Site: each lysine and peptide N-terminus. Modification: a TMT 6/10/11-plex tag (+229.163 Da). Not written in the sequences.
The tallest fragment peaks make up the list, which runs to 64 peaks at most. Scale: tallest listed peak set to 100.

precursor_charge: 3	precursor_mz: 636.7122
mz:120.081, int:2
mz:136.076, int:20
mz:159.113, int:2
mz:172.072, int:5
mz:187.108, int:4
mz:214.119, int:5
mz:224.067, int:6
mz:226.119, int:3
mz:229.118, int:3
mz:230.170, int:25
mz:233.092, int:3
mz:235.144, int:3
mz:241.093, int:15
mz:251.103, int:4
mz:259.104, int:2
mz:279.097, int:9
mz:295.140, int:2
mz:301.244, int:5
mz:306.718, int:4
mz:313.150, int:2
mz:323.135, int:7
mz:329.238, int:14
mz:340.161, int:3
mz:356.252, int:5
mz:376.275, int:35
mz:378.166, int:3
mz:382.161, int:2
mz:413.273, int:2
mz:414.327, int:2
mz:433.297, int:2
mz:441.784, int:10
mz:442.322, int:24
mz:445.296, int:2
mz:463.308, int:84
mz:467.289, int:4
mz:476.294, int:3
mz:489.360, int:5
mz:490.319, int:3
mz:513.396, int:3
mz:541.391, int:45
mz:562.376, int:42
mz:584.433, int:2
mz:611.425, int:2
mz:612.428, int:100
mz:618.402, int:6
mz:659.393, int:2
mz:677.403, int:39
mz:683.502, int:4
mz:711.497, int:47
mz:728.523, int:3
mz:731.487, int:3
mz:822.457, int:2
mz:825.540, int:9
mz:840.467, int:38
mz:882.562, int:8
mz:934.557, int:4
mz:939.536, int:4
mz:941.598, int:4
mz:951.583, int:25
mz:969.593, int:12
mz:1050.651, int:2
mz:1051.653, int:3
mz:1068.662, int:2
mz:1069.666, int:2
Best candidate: VLVAVNGSVYDVSK
Confidence: 99%
Matched intensity: 88%
Backbone bonds with an ion: 13 of 13
Order taken from the database: none
Annotated peaks:
ion	m/z
immonium Y	136.076
int. SV-CO	159.113
int. NG	172.072
int. SV	187.108
int. VN	214.119
whole tag	230.170
int. NGS-H2O	241.093
int. YD-CO	251.103
int. NGS	259.104
int. YD	279.097
a1	301.244
b1	329.238
y1	376.275
int. VYD	378.166
a2	414.327
b2	442.322
y2-H2O	445.296
y2	463.308
a3	513.396
b3	541.391
y3	562.376
a4	584.433
b4	612.428
y4-H2O	659.393
y4	677.403
a5	683.502
b5	711.497
y5-H2O	822.457
b6	825.540
y5	840.467
b7	882.562
y6	939.536
a8	941.598
b8-H2O	951.583
b8	969.593
b9-H2O	1050.651
b9-H2O isotope	1051.653
b9	1068.662
b9 isotope	1069.666

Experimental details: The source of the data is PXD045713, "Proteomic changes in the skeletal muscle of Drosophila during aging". The sample derives from Drosophila melanogaster. Digestion enzyme: trypsin. Instrument = Orbitrap Fusion; fragmentation = HCD.